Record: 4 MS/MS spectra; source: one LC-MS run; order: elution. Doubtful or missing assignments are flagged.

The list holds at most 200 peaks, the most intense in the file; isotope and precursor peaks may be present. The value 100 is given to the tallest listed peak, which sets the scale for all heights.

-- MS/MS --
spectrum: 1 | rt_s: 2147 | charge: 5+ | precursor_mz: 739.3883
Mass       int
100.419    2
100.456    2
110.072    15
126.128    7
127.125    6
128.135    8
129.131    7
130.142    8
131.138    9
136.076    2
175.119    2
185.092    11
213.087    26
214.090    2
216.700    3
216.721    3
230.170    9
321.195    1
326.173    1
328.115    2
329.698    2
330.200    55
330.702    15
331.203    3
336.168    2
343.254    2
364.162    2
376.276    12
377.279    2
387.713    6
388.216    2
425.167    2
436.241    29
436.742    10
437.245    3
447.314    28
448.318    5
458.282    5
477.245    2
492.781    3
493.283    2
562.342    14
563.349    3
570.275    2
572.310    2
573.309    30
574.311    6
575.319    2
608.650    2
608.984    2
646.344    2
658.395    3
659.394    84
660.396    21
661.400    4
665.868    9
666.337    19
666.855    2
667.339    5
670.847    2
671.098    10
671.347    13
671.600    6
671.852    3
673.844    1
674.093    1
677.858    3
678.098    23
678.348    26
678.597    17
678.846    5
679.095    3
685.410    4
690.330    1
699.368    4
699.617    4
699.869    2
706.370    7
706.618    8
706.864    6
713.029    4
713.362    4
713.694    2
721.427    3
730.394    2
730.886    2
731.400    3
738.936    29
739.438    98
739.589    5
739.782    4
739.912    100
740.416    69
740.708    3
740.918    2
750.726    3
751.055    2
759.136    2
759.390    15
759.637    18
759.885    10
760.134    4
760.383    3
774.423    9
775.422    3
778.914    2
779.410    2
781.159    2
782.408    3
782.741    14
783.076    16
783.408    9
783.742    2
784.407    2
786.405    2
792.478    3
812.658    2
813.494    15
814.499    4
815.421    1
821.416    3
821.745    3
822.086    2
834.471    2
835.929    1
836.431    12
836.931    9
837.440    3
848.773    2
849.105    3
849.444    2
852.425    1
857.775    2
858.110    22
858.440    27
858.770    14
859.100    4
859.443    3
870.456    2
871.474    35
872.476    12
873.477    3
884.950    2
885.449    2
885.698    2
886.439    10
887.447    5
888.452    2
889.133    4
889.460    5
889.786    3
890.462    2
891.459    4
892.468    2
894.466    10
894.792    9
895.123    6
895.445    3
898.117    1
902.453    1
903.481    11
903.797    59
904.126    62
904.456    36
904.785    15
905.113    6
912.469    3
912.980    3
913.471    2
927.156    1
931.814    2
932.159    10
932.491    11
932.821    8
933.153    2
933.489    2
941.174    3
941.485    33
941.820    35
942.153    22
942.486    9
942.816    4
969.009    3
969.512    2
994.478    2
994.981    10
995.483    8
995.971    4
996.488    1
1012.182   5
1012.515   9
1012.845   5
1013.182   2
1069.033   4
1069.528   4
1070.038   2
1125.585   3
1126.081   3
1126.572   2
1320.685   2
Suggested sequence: (+229.16)-IDDPTDSK(+229.16)PEDW(+15.99)DK(+229.16)PEHIPDPDAK(+229.16)
Confidence: moderate, 65%
Alternatives: (+229.16)-IDDPTDSK(+229.16)PEDWDK(+229.16)P(+15.99)EHIPDPDAK(+229.16) (very low, 5%)
The site of the modification is ambiguous.
Ions assigned (best match): y4 (659.394) | b17+++ 13C (904.126) | b17+++ (903.797) | y4++ (330.200) | b17+++ 13C2 (904.456) | b18+++ 13C (941.820) | y6 (871.474) | b18+++ (941.485) | b3 (573.309) | y6++ (436.241) | y2 (447.314) | a6 (858.440) | int. DP (213.087) | b16+++ (858.110) | b18+++ 13C2 (942.153) | y4 13C (660.396) | b14+++ 13C (783.076) | Imm-H (110.072) | y4++ 13C (330.702) | b17+++ 13C3 (904.785) | b14+++ (782.741) | y3 (562.342) | y6 13C (872.476) | y1 (376.276) | b11++ (836.431) | int. DP-CO (185.092) | b6 (886.439) | y6++ 13C (436.742) | b13++ (994.981) | y5 (774.423) | whole tag (230.170) | reporter ion (131.138) | b14+++ 13C2 (783.408) | b18+++ 13C3 (942.486) | b11++ 13C (836.931) | b20+++ 13C (1012.515) | b8++ (665.868) | reporter ion (128.135) | b13++ 13C (995.483) | reporter ion (130.142) | reporter ion (126.128) | reporter ion (129.131) | y5++ (387.713) | reporter ion (127.125) | b3 13C (574.311) | b20+++ (1012.182) | y2 13C (448.318) | b6 13C (887.447) | b20+++ 13C2 (1012.845) | b2 (458.282) | y4 13C2 (661.400) | y5 13C (775.422) | y7++ (492.781) | a6 13C (859.443) | y3 13C (563.349) | y6 13C2 (873.477) | y4++ 13C2 (331.203) | y6++ 13C2 (437.245) | b3 13C2 (575.319) | y5++ 13C (388.216) | b14+++ 13C3 (783.742) | b6 13C2 (888.452) | b1 (343.254) | int. PEH (364.162) | int. DP 13C (214.090) | b10++ (778.914) | int. PDPD (425.167) | y7++ 13C (493.283) | b20+++ 13C3 (1013.182) | y1 13C (377.279) | b10++ 13C (779.410) | int. PEHI (477.245) | int. DDP (328.115) | int. IPD (326.173) | y4-H2O++ (321.195)

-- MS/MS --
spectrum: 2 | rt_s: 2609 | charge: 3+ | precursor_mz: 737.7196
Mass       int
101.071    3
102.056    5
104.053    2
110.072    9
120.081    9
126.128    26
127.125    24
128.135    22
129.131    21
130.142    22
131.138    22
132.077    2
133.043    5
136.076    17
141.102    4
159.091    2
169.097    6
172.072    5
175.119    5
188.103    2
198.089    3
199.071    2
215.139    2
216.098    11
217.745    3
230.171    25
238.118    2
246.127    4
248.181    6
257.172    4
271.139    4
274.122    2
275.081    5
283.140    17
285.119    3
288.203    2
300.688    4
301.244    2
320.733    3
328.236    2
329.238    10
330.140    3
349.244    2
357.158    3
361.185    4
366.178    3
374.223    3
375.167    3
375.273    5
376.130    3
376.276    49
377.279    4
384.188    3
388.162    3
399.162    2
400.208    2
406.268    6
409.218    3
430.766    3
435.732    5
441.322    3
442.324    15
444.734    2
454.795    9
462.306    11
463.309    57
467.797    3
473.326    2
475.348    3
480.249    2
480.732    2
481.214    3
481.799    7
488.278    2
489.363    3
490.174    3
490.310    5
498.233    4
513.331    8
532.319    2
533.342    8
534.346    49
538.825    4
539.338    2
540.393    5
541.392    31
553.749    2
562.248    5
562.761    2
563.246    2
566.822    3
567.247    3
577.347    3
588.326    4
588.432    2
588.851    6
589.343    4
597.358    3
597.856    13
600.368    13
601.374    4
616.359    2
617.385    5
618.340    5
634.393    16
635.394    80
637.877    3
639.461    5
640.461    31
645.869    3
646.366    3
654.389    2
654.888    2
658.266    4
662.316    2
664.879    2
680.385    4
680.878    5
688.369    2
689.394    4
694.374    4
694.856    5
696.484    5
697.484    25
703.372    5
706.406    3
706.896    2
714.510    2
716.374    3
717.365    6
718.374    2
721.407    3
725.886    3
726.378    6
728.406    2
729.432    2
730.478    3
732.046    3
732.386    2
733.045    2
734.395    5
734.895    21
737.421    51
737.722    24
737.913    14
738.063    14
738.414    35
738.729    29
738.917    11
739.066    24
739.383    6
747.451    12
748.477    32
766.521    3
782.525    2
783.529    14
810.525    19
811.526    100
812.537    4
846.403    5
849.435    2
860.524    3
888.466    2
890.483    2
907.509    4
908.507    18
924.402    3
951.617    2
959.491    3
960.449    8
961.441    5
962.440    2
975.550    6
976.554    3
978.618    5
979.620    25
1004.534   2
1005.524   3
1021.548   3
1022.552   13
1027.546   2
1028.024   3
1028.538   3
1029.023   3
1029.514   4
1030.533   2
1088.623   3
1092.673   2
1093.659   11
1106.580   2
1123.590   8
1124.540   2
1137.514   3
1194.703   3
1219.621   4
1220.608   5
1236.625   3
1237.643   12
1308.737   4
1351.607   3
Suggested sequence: K(+229.16)DDEENYLDLFSHK(+229.16)
Confidence: high, 90%
Alternatives: -
Mods: a TMT 6/10/11-plex tag on K1 and a TMT 6/10/11-plex tag on K14
Elemental formula: C93[13C]8H153N21[15N]2O32
Explained intensity: 23%
Bond coverage: 11 of 13
Ions assigned: y1 (376.276) | reporter ion (126.128) | whole tag (230.171) | precursor+++ (737.722) | reporter ion (127.125) | reporter ion (131.138) | reporter ion (130.142) | reporter ion (128.135) | reporter ion (129.131) | Imm-Y (136.076) | y3 (600.368) | Imm-H (110.072) | Imm-F (120.081) | b6 (960.449) | y2 (513.331) | b4 (717.365) | y6 (975.550) | y10-NH3++ (739.383) | b5 (846.403) | Imm-E (102.056) | y1 13C (377.279) | y2++ (257.172) | y3 13C (601.374) | y3++ (300.688) | b3 (588.326) | b9 (1351.607) | y6 13C (976.554) | precursor-NH3+++ (732.046) | y5 (860.524) | y4++ (374.223) | y7 (1088.623) | y5++ (430.766) | precursor-NH3+++ 13C (732.386) | b6++ (480.732) | y4-H2O (729.432) | y6++ (488.278) | b4 13C (718.374) | b7-NH3++ (553.749)

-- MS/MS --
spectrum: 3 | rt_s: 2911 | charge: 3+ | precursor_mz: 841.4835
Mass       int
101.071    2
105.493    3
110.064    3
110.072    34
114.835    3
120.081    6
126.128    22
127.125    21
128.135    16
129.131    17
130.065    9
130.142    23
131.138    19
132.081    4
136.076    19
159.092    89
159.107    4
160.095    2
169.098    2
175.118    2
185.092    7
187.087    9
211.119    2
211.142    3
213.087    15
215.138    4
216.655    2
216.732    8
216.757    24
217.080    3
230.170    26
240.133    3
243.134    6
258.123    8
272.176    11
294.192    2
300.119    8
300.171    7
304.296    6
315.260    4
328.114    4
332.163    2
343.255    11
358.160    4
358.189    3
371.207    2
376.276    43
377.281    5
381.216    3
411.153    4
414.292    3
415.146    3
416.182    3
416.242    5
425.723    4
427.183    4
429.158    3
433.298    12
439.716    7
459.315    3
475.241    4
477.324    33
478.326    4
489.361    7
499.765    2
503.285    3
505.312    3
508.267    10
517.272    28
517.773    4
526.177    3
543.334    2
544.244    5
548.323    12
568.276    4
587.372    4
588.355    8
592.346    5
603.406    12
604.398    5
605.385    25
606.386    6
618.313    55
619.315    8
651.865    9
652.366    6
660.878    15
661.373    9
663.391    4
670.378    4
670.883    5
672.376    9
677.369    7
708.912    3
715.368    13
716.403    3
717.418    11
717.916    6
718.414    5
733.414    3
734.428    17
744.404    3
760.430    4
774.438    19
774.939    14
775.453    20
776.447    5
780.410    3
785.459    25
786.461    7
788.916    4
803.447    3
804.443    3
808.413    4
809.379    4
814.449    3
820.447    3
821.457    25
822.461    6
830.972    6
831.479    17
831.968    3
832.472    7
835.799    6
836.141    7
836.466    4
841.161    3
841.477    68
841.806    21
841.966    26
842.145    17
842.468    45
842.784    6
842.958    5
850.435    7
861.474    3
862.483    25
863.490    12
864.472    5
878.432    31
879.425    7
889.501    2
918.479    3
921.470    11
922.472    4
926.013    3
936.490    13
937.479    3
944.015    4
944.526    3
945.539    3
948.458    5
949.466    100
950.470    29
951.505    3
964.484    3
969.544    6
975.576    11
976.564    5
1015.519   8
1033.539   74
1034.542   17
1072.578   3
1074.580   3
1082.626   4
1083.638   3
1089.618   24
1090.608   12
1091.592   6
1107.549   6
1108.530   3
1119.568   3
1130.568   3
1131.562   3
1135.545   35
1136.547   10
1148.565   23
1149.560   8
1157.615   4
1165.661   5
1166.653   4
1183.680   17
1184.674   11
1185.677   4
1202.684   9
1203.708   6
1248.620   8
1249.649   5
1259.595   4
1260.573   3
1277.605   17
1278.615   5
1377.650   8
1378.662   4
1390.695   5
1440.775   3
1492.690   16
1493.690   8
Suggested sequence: (+229.16)-LAEELPSLTHLNLSGN(+0.98)NLK(+229.16)
Confidence: high, 90%
Alternatives: (+229.16)-LAEELPSLTHLNLSGNN(+0.98)LK(+229.16) (very low, 5%)
The site of the modification is ambiguous.
Mods: a TMT 6/10/11-plex tag on the N-terminus, deamidation on N16 and a TMT 6/10/11-plex tag on K19
Elemental formula: C106[13C]8H190N26[15N]2O35
Explained intensity: 34%
Bond coverage: 16 of 18
Ions assigned (best match): precursor+++ (841.477) | y1 (376.276) | Imm-H (110.072) | whole tag (230.170) | y6 (862.483) | b5 (785.459) | y8 (1089.618) | reporter ion (130.142) | reporter ion (126.128) | reporter ion (127.125) | precursor+++ 13C (841.806) | y5 (775.453) | reporter ion (131.138) | b12++ (774.438) | b9 (1183.680) | reporter ion (129.131) | precursor+++ 13C2 (842.145) | reporter ion (128.135) | b10++ (660.878) | b12++ 13C (774.939) | y18++ (1090.608) | y3 (603.406) | y6 13C (863.490) | b11++ (717.418) | b9 13C (1184.674) | y7 (975.576) | b1 (343.255) | y9 (1202.684) | b10++ 13C (661.373) | b10-H2O++ (651.865) | b4 (672.376) | b5 13C (786.461) | y2 (489.361) | precursor-NH3+++ 13C (836.141) | b10-H2O++ 13C (652.366) | b11++ 13C (717.916) | b7 (969.544) | b13++ (830.972) | precursor-NH3+++ (835.799) | y1 13C (377.281) | b11++ 13C2 (718.414) | y10++ 13C (670.883) | b9-H2O (1165.661) | b8 (1082.626) | b9 13C2 (1185.677) | a1 (315.260) | y10++ (670.378) | b2 (414.292) | b8 13C (1083.638) | b16-H2O++ (951.505) | y8-NH3 (1072.578) | b3 (543.334)

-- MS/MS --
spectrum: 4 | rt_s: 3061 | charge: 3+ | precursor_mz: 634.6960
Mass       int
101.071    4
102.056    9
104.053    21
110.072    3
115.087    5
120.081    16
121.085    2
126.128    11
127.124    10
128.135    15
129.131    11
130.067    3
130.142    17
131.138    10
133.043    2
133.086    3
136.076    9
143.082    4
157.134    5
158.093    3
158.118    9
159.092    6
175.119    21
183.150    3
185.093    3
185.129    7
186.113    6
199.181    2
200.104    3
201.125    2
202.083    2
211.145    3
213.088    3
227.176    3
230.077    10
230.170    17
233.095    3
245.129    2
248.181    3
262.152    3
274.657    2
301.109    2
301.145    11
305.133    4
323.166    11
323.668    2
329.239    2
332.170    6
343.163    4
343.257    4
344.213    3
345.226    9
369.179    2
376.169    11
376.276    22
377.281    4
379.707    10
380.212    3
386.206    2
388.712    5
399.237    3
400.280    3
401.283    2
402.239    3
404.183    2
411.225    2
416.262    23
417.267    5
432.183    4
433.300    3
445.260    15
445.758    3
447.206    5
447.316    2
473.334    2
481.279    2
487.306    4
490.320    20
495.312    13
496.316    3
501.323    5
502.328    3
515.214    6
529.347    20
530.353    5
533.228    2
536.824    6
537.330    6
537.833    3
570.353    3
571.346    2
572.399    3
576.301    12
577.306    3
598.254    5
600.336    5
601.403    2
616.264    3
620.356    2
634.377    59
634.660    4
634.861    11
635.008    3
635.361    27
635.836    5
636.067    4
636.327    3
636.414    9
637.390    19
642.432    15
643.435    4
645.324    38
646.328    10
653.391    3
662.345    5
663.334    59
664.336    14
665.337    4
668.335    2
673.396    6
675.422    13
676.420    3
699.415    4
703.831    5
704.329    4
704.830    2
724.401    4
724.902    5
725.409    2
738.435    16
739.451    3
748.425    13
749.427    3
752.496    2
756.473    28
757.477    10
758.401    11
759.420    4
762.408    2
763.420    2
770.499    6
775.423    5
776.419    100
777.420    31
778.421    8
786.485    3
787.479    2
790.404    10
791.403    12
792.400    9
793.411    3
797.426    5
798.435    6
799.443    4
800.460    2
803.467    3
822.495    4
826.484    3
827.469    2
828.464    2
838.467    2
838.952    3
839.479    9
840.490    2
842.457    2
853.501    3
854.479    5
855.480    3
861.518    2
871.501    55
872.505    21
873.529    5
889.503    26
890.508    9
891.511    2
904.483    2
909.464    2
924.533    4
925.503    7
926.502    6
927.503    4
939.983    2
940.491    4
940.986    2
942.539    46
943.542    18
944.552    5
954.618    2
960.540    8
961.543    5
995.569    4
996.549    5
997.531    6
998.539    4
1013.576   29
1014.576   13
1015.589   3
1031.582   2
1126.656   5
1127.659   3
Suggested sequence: (+229.16)-NTMSLLAAN(+0.98)NLLAGLR
Confidence: very high, 98%
Alternatives: -
Mods: a TMT 6/10/11-plex tag on the N-terminus and deamidation on N9
Elemental formula: C79[13C]4H145N22[15N]O25S
Explained intensity: 56%
Bond coverage: 14 of 15
Ions assigned: b5 (776.419) | b4 (663.334) | y8 (871.501) | y9 (942.539) | b4-H2O (645.324) | b5 13C (777.420) | y10 (1013.576) | y7 (756.473) | b6 (889.503) | y4 (416.262) | y8 13C (872.505) | y1 (175.119) | Imm-M (104.053) | y5 (529.347) | y9 13C (943.542) | reporter ion (130.142) | whole tag (230.170) | b2 (445.260) | reporter ion (128.135) | y6 (642.432) | b4 13C (664.336) | y10 13C (1014.576) | a5 (748.425) | b3 (576.301) | b5-H2O (758.401) | reporter ion (126.128) | reporter ion (129.131) | reporter ion (127.124) | reporter ion (131.138) | b4-H2O 13C (646.328) | int. N(+0.98)N (230.077) | y7 13C (757.477) | y3 (345.226) | b6 13C (890.508) | b7 (960.540) | b5 13C2 (778.421) | y9-NH3 (925.503) | int. LA (185.129) | y9-NH3 13C (926.502) | y5 13C (530.353) | y9 13C2 (944.552) | int. LA-CO (157.134) | int. AA-CO (115.087) | y10-NH3 (996.549) | y8-NH3 (854.479) | y11 (1126.656) | y4 13C (417.267) | b7 13C (961.543) | y6 13C (643.435) | y9-NH3 13C2 (927.503) | int. N(+0.98)NL (343.163) | b4 13C2 (665.337) | int. AA (143.082) | a5 13C (749.427) | y4-NH3 (399.237) | y7-NH3 (739.451) | b3 13C (577.306) | y1-NH3 (158.093) | b1 (344.213) | int. TM (233.095) | int. LL (227.176) | y11 13C (1127.659) | y8-NH3 13C (855.480) | int. LL-CO (199.181) | b6 13C2 (891.511) | b8 (1031.582) | int. N(+0.98)N-CO (202.083) | int. SL (201.125)

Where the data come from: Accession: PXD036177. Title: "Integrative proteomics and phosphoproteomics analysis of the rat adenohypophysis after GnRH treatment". Sample species: Rattus norvegicus. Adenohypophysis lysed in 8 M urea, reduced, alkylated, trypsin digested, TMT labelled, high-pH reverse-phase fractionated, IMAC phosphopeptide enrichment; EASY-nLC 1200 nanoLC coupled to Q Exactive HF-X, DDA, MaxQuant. Experimental condition: material: adenohypophysis; multiplexed conditions: negative control and GnRH (gonadorelin) treated. Cleaved with trypsin. Fragmented by HCD.